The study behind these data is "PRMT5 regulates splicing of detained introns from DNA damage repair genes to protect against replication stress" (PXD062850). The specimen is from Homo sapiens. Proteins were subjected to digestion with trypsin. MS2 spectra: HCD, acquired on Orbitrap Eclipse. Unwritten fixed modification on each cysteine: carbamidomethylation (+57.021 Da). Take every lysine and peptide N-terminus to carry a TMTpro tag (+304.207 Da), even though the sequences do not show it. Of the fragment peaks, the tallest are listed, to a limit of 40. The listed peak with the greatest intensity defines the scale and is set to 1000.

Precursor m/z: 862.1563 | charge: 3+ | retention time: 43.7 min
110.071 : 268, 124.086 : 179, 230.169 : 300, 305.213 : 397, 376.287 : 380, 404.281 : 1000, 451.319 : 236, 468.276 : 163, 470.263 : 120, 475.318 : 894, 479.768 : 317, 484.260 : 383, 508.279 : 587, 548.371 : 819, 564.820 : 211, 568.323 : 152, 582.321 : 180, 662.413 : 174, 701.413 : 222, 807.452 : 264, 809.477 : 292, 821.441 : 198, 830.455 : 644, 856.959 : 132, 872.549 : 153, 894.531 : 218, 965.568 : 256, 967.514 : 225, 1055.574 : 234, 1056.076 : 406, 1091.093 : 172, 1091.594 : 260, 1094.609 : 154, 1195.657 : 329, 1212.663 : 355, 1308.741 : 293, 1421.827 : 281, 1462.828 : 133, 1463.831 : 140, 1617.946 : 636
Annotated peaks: 451.32 y1 +K, 548.37 y2 +P, 662.41 y3 +N, 872.55 y5 +PL, 1094.61 y7 +E[+21.9819]A, 1195.66 y8 +T, 1308.74 y9 +L, 1421.83 y10 +L, 1617.95 y12 +PV, 809.48 y12 2+, 1055.57 y16 2+, 1091.09 y17 2+ +A, 404.28 b1 +V, 475.32 b2 +A, 701.41 b4 +PE, 830.46 b5 +E, 967.51 b6 +H, 484.26 b6 2+, 582.32 b8 2+ +PV, 821.44 b12 2+, 856.96 b13 2+ +A, 376.29 a1, 110.07 imm. H, 305.21 tag ion, 1056.08 y16 2+ iso1, 1091.59 y17 2+ iso1
Best match: VAPEEHPVLLTEAPLNPK with a sodium ion in place of a proton (+21.982 Da) (unlocalised) (90%)
Observed mass: 2583.447 Da